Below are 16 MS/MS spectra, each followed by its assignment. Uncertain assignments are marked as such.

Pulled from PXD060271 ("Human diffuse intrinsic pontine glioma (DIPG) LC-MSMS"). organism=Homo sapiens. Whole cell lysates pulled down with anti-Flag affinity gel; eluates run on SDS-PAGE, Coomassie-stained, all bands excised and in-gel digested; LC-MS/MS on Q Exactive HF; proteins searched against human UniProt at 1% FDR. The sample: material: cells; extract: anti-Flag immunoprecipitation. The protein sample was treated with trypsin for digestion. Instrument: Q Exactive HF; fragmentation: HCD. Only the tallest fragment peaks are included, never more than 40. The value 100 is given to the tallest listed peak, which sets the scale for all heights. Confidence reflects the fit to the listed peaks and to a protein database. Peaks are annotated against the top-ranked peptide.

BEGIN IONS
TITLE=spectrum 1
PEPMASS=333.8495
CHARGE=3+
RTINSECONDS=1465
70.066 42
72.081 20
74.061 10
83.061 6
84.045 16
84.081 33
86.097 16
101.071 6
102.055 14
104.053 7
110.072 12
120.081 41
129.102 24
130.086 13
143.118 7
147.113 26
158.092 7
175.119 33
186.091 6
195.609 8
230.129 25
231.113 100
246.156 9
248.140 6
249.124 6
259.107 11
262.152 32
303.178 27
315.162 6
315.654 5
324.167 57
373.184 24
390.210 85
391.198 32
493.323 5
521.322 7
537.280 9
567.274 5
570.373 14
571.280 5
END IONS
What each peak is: no ion series assigned
First choice: no peptide assigned

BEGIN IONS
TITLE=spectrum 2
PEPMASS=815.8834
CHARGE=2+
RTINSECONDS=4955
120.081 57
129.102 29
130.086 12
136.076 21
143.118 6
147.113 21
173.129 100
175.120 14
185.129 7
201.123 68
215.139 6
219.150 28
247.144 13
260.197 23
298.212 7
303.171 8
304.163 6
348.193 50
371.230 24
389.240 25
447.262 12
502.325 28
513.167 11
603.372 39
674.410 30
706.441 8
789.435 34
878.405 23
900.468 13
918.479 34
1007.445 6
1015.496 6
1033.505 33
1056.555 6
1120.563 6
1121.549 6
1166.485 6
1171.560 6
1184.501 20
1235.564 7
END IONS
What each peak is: 147.11 [y1 +K], 260.20 [y2 +L], 389.24 [y3 +E], 502.33 [y4 +L], 603.37 [y5 +T], 674.41 [y6 +A], 789.44 [y7 +D], 918.48 [y8 +E], 1033.51 [y9 +D], 1184.50 [y10 +C[Trioxidation]], 201.12 [b2 +TV], 348.19 [b3 +F], 447.26 [b4 +V], 129.10 [y1-18], 130.09 [y1-17], 371.23 [y3-18], 900.47 [y8-18], 1015.50 [y9-18], 1166.49 [y10-18], 173.13 [a2], 215.14 [int. TL], 219.15 [int. VF-28], 247.14 [int. VF], 513.17 [int. FVC[Trioxidation]D], 120.08 [Imm-F]
First choice: TVFVC[Trioxidation]DEDATLELK
Confidence in the match: high
Mods: trioxidation on C5
Formula: C69H111N15O28S

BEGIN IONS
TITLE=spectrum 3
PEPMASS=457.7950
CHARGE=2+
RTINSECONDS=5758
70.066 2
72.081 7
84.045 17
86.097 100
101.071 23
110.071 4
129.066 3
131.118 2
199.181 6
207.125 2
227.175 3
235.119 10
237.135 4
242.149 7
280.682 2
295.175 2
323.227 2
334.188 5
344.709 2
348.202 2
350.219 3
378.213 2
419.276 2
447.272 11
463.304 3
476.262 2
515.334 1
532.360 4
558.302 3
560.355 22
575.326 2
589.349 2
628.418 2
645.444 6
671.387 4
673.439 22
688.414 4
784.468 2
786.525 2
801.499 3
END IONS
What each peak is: 447.27 [y3 +SK[Carbamidomethyl]R], 560.36 [y4 +L], 280.68 [y4^2+], 688.41 [y5 +Q], 344.71 [y5^2+], 801.50 [y6 +L], 227.18 [b2 +LL], 671.39 [y5-17], 784.47 [y6-17], 199.18 [a2], 242.15 [int. LQ], 84.05 [Imm-Q-17], 86.10 [Imm-L/I], 101.07 [Imm-Q]
First choice: LLQLSK[Carbamidomethyl]R
Confidence in the match: low

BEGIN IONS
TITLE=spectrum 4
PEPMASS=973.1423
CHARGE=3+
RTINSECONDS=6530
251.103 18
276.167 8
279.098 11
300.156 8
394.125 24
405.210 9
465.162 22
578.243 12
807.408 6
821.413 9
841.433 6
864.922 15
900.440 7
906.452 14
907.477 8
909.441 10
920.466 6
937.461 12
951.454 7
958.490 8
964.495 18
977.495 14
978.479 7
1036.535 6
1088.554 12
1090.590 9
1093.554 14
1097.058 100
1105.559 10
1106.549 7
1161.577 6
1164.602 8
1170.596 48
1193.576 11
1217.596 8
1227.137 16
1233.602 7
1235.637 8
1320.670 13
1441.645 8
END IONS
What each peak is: 276.17 [y2 +TR], 405.21 [y3 +E], 906.45 [y8], 977.50 [y9 +A], 1105.56 [y10 +Q], 1233.60 [y11 +Q], 1097.06 [y20^2+], 1170.60 [y21^2+ +F], 1227.14 [y22^2+ +L], 279.10 [b2 +DY], 394.13 [b3 +D], 465.16 [b4 +A], 578.24 [b5 +L], 1088.55 [y20-17^2+], 1161.58 [y21-18^2+], 251.10 [a2], 300.16 [int. DAL]
First choice: DYDALFPVAEDISLLQQASSVLDETR + a sodium ion in place of a proton (+21.982 Da) (site open)
Confidence in the match: low

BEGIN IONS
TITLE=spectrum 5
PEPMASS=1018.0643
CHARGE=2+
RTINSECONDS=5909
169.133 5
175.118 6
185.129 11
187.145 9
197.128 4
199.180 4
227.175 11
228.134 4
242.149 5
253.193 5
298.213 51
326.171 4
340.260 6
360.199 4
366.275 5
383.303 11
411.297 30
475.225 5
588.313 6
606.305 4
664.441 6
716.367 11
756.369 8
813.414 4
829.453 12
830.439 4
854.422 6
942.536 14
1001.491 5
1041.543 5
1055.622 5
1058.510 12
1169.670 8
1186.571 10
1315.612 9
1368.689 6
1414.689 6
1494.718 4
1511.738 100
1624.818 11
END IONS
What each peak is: 175.12 [y1 +R], 606.31 [y5], 854.42 [y7 +TF], 1001.49 [y8 +F], 1058.51 [y9 +G], 1186.57 [y10 +Q], 1315.61 [y11 +E], 1414.69 [y12 +V], 1511.74 [y13 +P], 756.37 [y13^2+], 1624.82 [y14 +L], 185.13 [b2 +AL], 298.21 [b3 +L], 411.30 [b4 +L], 1494.72 [y13-17], 383.30 [a4], 169.13 [int. PV-28], 197.13 [int. PV], 199.18 [int. LL-28], 227.18 [int. LL], 326.17 [int. PVE], 340.26 [int. LLL]
First choice: ALLLLPVEQGFTFSGIC[Propionamide]R
Confidence in the match: moderate

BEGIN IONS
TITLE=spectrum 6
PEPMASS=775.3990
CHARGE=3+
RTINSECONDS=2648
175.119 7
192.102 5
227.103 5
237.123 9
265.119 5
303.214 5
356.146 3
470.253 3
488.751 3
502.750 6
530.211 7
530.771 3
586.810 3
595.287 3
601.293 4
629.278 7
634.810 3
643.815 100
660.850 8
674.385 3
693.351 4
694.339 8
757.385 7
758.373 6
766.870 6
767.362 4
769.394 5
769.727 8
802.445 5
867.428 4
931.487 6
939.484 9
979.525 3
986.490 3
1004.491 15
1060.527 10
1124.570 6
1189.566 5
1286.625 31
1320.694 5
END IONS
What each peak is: 939.48 [y8], 470.25 [y8^2+], 1124.57 [y10 +AN], 1320.69 [y12 +PV], 660.85 [y12^2+], 867.43 [b7], 1004.49 [b8 +H], 502.75 [b8^2+], 693.35 [b12^2+], 986.49 [b8-18], 769.39 [prec-18^3+], 769.73 [prec-17^3+]
First choice: EQDQRPLHPVANPH[Carbamidomethyl]AEISTK
Confidence in the match: very low
Other possibilities: EQDQRPLHPVANPHAE[Carbamidomethyl]ISTK, very low
Same sequence; the site is what is uncertain.

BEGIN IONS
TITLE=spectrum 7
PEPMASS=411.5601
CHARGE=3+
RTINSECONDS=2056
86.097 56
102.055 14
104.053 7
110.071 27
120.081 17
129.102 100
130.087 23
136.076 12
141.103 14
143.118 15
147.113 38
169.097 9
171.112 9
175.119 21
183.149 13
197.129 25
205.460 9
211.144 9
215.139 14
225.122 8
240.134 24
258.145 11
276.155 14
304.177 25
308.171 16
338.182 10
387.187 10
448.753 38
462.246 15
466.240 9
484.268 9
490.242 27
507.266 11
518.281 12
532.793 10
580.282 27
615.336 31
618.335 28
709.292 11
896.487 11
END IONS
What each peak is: 147.11 [y1 +K], 276.16 [y2 +E], 518.28 [y4 +LE], 615.34 [y5 +P], 308.17 [y5^2+], 304.18 [b2 +RF], 490.24 [b3 +E[Carbamidomethyl]], 618.34 [b4 +K], 129.10 [y1-18], 130.09 [y1-17], 258.15 [y2-18], 387.19 [y3-18], 462.25 [a3], 183.15 [int. PL-28], 211.14 [int. PL], 86.10 [Imm-L/I], 102.06 [Imm-E], 120.08 [Imm-F]
First choice: RFE[Carbamidomethyl]KPLEEK
Confidence in the match: moderate
Other possibilities: [Carbamidomethyl]-RFEKPLEEK, very low
Same sequence; the site is what is uncertain.

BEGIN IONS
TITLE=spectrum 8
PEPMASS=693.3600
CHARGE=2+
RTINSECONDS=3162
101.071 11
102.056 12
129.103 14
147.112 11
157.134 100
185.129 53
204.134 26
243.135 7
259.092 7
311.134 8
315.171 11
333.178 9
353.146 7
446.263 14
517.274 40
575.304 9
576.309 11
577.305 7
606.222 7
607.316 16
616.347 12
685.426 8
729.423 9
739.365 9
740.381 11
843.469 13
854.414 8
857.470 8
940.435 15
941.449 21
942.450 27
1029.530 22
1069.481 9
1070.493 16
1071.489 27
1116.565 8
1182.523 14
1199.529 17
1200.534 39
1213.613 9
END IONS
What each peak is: 517.27 [y5], 616.35 [y6 +V], 729.42 [y7 +L], 843.47 [y8 +N], 1029.53 [y9 +E[Carbamidomethyl]], 1116.57 [y10 +S], 1213.61 [y11 +P], 607.32 [y11^2+]
First choice: ATPSE[Carbamidomethyl]NLVPSSAR
Confidence in the match: high
Mods: carbamidomethylation on E5
Formula: C57H96N18O22

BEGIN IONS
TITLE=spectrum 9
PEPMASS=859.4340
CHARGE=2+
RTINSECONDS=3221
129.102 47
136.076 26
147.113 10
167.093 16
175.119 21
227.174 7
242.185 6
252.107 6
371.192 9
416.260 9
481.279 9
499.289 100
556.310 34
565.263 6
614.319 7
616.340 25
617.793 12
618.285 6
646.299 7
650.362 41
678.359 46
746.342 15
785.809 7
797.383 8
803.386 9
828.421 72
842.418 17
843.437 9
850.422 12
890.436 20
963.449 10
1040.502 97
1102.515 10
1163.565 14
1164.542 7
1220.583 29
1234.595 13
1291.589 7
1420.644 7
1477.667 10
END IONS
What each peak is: 175.12 [y1 +R], 416.26 [y3 +LQ], 616.34 [y5 +AE], 828.42 [y7 +PD], 1040.50 [y9 +PD], 1234.60 [y10 +H[Carbamidomethyl]], 617.79 [y10^2+], 1291.59 [y11 +G], 646.30 [y11^2+], 1420.64 [y12 +E], 746.34 [y13^2+ +A], 227.17 [b2 +LL], 678.36 [b6], 890.44 [b8 +PD], 1102.52 [b10 +PD], 650.36 [a6], 850.42 [prec-18^2+], 252.11 [int. GH[Carbamidomethyl]], 371.19 [int. ELQ]
First choice: LLAEGH[Carbamidomethyl]PDPDAELQR
Confidence in the match: moderate

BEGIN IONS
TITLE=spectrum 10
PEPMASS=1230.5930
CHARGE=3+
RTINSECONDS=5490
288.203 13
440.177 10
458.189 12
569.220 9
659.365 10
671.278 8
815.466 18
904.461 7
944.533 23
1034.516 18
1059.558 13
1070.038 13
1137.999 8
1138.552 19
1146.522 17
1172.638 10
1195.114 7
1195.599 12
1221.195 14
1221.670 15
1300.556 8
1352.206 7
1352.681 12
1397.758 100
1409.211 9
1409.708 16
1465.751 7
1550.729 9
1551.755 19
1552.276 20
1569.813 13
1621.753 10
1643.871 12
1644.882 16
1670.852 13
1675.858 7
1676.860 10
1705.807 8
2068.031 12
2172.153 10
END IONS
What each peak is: 288.20 [y2 +LR], 659.37 [y5 +GQW], 944.53 [y8 +TAI], 1059.56 [y9 +D], 1172.64 [y10 +L], 1397.76 [y12 +PQ], 1569.81 [y14 +GD], 1670.85 [y15 +T], 904.46 [y16^2+ +H], 2068.03 [y18 +PY], 1034.52 [y18^2+], 1070.04 [y19^2+ +A], 1195.11 [y21^2+ +LH], 1409.21 [y25^2+], 1465.75 [y26^2+ +L], 1138.00 [b21-18^2+], 671.28 [int. PYHTGD], 1409.71 [y25^2+ isotope]
First choice: [Carbamyl]-AENTEGDLNSNLLHAPYHTGDPQLDTAIGQWLR
Confidence in the match: low

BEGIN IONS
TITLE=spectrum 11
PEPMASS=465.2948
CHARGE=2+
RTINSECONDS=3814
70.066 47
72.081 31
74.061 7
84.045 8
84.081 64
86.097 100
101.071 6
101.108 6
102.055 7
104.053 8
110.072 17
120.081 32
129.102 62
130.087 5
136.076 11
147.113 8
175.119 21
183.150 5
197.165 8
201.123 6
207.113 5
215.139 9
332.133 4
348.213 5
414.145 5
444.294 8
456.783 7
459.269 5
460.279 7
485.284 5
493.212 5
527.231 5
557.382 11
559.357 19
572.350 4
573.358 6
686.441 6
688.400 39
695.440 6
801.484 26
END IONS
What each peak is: 175.12 [y1 +R], 559.36 [y5], 688.40 [y6 +E], 801.48 [y7 +L], 101.11 [a1], 456.78 [prec-17^2+], 74.06 [Imm-T], 84.05 [Imm-E-18], 84.08 [Imm-K-17], 86.10 [Imm-L/I], 102.06 [Imm-E]
First choice: KLEGIITR
Confidence in the match: very high
Mods: none
Formula: C41H76N12O12

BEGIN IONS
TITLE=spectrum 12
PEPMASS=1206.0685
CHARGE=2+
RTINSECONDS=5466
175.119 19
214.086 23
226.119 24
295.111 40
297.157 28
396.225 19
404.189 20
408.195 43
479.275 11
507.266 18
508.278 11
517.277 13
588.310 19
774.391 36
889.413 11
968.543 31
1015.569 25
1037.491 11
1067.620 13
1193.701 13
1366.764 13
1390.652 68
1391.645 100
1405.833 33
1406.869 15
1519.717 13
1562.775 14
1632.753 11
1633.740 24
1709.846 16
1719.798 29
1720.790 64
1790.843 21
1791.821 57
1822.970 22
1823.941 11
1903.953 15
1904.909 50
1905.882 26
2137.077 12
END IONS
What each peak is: 175.12 [y1 +R], 404.19 [y3 +ND], 517.28 [y4 +I], 588.31 [y5 +A], 774.39 [y6 +W], 889.41 [y7 +D], 1390.65 [y11], 1633.74 [y13 +N[Deamidated]Q], 1720.79 [y14 +S], 1791.82 [y15 +A], 1904.91 [y16 +L], 295.11 [b2 +FM[Oxidation]], 408.20 [b3 +L], 507.27 [b4 +V], 226.12 [int. QP], 1391.65 [y11 isotope]
First choice: FM[Oxidation]LVLASN[Deamidated]QPEQFDWAINDR
Confidence in the match: moderate
Other possibilities: FM[Oxidation]LVLASNQ[Deamidated]PEQFDWAINDR, very low; FM[Oxidation]LVLASNQPEQ[Deamidated]FDWAINDR, very low
Same sequence; the site is what is uncertain.

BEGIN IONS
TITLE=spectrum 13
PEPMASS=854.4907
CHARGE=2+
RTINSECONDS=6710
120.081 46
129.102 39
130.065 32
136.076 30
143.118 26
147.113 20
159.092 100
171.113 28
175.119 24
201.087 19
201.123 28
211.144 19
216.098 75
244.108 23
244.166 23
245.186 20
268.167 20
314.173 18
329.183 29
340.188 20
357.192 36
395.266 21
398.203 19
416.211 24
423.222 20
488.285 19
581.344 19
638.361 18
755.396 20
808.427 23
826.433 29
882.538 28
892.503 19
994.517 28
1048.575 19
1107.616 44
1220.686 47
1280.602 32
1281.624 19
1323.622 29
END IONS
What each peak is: 245.19 [y2 +LL], 488.29 [y4 +WG], 882.54 [y8], 216.10 [b2 +SQ], 329.18 [b3 +L], 416.21 [b4 +S], 755.40 [b7 +PLE], 826.43 [b8 +A], 994.52 [b10 +PA], 1107.62 [b11 +L], 1220.69 [b12 +L], 398.20 [b4-18], 808.43 [b8-18], 143.12 [int. GL-28], 171.11 [int. GL], 201.09 [int. EA], 201.12 [int. LS], 211.14 [int. PL], 244.11 [int. WG], 314.17 [int. LEA], 340.19 [int. PLE], 357.19 [int. LWG], 395.27 [int. PALL], 581.34 [int. PALLW], 638.36 [int. PALLWG], 159.09 [Imm-W]
First choice: SQLSPLEAPALLWGLL
Confidence in the match: very high
Mods: none
Formula: C81H130N18O22

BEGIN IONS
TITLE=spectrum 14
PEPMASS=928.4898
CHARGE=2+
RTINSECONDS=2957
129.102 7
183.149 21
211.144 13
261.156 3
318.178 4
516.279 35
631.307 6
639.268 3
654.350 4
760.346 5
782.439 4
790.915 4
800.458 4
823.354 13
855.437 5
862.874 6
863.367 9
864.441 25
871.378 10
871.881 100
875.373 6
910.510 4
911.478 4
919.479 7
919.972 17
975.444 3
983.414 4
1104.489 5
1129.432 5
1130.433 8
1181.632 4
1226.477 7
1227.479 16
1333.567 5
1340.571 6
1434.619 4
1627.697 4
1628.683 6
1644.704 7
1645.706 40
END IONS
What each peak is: 911.48 [y8], 1181.63 [y11 +GRG], 790.92 [b14^2+], 855.44 [b15^2+ +E], 129.10 [y1-18], 919.48 [prec-18^2+], 919.97 [prec-17^2+]
First choice: LREFEGRGGPLPQE[Methyl]EK
Confidence in the match: very low
Other possibilities: LREFEGR[Methyl]GGPLPQEEK, very low
Same sequence; the site is what is uncertain.

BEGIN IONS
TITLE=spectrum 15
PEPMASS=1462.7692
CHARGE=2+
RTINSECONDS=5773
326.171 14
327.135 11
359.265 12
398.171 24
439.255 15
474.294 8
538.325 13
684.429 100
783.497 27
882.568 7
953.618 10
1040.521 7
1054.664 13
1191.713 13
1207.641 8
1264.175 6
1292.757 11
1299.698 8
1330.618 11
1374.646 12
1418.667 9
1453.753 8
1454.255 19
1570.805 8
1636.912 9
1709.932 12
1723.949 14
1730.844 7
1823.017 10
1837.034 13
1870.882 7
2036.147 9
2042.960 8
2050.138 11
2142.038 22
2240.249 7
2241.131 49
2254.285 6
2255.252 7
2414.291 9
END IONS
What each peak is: 359.27 [y3 +LVK], 474.29 [y4 +D], 684.43 [y6 +PL], 783.50 [y7 +V], 882.57 [y8 +V], 953.62 [y9 +A], 1054.66 [y10 +T], 1191.71 [y11 +H], 1292.76 [y12 +T], 1636.91 [y15 +C[Propionamide]GL], 1723.95 [y16 +S], 1837.03 [y17 +L], 2050.14 [y20 +GGV], 2414.29 [y23 +C[Carbamidomethyl]GF], 1207.64 [y23^2+], 1264.18 [y24^2+ +L], 1299.70 [y25^2+ +A], 327.14 [b2 +YY], 398.17 [b3 +A], 1870.88 [b17], 2042.96 [b19 +TA], 2142.04 [b20 +V], 1453.75 [prec-18^2+], 1454.26 [prec-17^2+], 326.17 [int. PLD], 439.26 [int. PLDL], 538.33 [int. PLDLV]
First choice: YYALC[Carbamidomethyl]GFGGVLSC[Propionamide]GLTHTAVVPLDLVK
Confidence in the match: moderate

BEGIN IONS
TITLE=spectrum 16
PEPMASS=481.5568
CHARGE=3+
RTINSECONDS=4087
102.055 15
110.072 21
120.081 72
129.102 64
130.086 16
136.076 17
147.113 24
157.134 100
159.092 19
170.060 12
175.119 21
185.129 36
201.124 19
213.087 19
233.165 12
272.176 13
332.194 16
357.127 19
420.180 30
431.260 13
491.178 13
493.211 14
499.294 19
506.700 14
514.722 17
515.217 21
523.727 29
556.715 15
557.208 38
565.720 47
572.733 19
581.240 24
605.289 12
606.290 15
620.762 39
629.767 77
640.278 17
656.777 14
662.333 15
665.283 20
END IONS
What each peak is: 147.11 [y1 +K], 332.19 [y3 +AN], 431.26 [y4 +V], 523.73 [y9^2+], 581.24 [y10^2+ +D], 629.77 [y11^2+ +P], 420.18 [y11^3+], 665.28 [y12^2+ +A], 185.13 [b2 +LA], 129.10 [y1-18], 130.09 [y1-17], 514.72 [y9-18^2+], 515.22 [y9-17^2+], 572.73 [y10-17^2+], 620.76 [y11-18^2+], 656.78 [y12-17^2+], 157.13 [a2], 213.09 [int. PD], 491.18 [int. PDYD], 136.08 [Imm-Y]
First choice: LAPDYDALDVANK and a potassium ion in place of a proton (+37.956 Da), position not fixed by the fragments
Confidence in the match: high